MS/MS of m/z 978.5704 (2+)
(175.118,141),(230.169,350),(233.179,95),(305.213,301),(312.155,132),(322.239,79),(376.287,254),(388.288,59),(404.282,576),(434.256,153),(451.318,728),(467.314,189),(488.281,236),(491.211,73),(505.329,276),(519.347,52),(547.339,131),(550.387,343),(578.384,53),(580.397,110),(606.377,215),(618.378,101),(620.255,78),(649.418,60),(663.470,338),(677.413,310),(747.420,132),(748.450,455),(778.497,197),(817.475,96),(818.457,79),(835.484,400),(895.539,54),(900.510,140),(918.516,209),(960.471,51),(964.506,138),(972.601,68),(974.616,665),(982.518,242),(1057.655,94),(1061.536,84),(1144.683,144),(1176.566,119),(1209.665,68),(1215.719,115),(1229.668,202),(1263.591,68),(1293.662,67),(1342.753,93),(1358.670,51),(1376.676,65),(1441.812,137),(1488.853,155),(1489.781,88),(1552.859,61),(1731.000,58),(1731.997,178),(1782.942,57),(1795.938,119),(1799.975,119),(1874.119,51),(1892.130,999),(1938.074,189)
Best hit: (tmtpro)-VTTAASM(ox)PVDIVK(tmtpro) (high, 99%)
Modified residues: a TMTpro tag on the N-terminus, oxidation on M7 and a TMTpro tag on K13; Monoisotopic mass: 1955.1258 Da; Error: +0.2 ppm; Share of listed intensity explained: 60%; Bond coverage: 11 of 12; Organism: Mus musculus; Observed mass: 1955.126 Da; Residues whose order the peaks leave open: P8-V9
Peaks accounted for:
y1 451.318
y6 974.616
b1 404.282
b5 748.450
b6 835.484
y2 550.387
y3 663.470
b4 677.413
cleaved tag 305.213
b2 505.329
a1 376.287
b7 982.518
b3 606.377
b7-64 918.516
b10-64 1229.668
y4 778.497
y12-64 1488.853
y8-64 1144.683
b7-18 964.506
b12-64 1441.812
int. PVD 312.155
y9-64 1215.719
b6-18 817.475
y7-64 1057.655
b11-64 1342.753
b10 1293.662
y12 1552.859
a4 649.418
a3 578.384

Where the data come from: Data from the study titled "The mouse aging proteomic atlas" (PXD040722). Taxonomy: Mus musculus. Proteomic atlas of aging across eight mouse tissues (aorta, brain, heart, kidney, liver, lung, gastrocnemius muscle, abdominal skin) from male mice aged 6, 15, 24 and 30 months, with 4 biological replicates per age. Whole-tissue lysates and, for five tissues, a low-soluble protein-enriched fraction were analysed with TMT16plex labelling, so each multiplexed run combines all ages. Conditions of this sample: strain: C57BL/6J; genotype: wild type; mixed in run: ages 6, 15, 24 and 30 months. Proteolytic enzyme: trypsin. The spectra were recorded on Orbitrap Fusion Lumos.